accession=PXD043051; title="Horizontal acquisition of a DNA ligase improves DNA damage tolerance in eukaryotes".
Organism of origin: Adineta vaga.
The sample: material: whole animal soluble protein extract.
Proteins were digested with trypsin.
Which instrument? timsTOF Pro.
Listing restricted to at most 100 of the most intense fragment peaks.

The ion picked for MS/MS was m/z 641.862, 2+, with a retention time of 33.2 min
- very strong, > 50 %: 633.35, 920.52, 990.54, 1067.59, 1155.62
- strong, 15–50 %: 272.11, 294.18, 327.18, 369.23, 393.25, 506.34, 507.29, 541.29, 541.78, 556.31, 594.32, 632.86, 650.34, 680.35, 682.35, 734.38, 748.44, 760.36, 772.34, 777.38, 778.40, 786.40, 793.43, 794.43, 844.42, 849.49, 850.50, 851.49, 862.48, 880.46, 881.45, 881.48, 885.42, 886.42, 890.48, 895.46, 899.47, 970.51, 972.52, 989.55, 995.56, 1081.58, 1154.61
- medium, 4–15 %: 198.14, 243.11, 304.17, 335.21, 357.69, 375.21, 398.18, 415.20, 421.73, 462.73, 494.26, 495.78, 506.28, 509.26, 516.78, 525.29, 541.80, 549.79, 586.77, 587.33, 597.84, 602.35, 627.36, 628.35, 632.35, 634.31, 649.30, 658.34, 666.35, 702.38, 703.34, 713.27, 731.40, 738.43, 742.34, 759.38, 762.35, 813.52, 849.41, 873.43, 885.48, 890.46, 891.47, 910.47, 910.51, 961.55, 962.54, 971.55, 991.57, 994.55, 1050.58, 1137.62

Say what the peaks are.
633.35: parent-NH3++, 1067.59: y_9, 1155.62: y_10 isotope, 920.52: y_8, 890.48: b_8, 849.49: y_7, 748.44: y_6, 1154.61: y_10, 393.25: y_3, 632.86: parent-H2O++, 989.55: b_9, 862.48: a_8, 506.34: y_4, 294.18: y_2, 760.36: b_7-NH3, 972.52: b_9-NH3, 525.29: y_9-H2O++, 961.55: a_9, 759.38: b_7-H2O, 335.21: a_3, 731.40: y_6-NH3

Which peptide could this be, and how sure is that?
KSFATNQLVFK
P(correct): 99%

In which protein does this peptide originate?
Alpha-mannosidase (EDS130_LOCUS3203, A0A813QL36, Adineta ricciae), residues 761 to 771; the same sequence is also encoded elsewhere (other genes: 11).